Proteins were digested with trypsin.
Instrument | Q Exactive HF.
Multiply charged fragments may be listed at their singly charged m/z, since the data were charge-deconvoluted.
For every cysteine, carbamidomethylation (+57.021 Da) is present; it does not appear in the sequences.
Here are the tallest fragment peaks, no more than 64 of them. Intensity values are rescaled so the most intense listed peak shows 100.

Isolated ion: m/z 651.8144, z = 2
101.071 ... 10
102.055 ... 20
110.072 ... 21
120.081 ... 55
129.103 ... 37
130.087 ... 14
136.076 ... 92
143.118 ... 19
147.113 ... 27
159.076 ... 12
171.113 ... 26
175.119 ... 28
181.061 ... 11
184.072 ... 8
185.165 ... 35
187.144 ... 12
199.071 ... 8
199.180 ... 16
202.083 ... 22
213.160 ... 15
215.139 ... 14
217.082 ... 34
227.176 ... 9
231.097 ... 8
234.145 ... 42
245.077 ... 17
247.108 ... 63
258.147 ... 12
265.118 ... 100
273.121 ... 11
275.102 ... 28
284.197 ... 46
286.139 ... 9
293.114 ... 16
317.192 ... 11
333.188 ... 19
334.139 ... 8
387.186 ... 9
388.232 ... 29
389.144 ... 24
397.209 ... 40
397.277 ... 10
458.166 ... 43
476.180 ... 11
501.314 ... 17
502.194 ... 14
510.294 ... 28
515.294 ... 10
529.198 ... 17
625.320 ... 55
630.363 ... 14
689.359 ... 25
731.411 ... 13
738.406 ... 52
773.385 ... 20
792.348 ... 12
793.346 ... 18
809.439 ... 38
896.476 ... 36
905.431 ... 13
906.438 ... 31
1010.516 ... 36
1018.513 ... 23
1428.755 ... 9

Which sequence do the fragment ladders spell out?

At charge 2+, a precursor m/z of 651.8144 gives a neutral mass of 1301.614 Da.

y series from the C-terminal end, starting value H2O + H+ (19.018):
y1 147.113: +128.095 = K
y2 234.145: +87.032 = S
y3 397.209: +163.064 = Y
y4 510.294: +113.085 = L/I
y5 625.320: +115.026 = D
y6 738.406: +113.086 = L/I
y7 809.439: +71.033 = A
y8 896.476: +87.037 = S
y9 1010.516: +114.040 = N
Beyond the last y ion, up to the whole peptide (MH+): 292.11 = possibly E + Y

These singly charged ions give only part of the sequence: {292.11}NSALDLYSK. Each L may be isoleucine.

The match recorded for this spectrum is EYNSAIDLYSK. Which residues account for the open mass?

292.11 Da is EY, whose residues add up to 292.106.
Its calculated mass is 1301.614 Da, and the precursor gives 1301.614.

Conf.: firm, 99%
Fragment ions: {"a2": 265.118, "imm(Y)": 136.076, "y5": 625.320, "y6": 738.406, "y2": 234.145, "y3": 397.209, "y7": 809.439, "y1-18": 129.103, "y8": 896.476, "y9": 1010.516, "b2-18": 275.102, "y4": 510.294, "y1": 147.113, "b3-18": 389.144, "NS internal": 202.083, "a1": 102.055, "b2": 293.114, "y1-17": 130.087, "SA internal": 159.076, "b4-18": 476.180, "NSA internal": 273.121, "SAID internal": 387.186, "NS-18 internal": 184.072}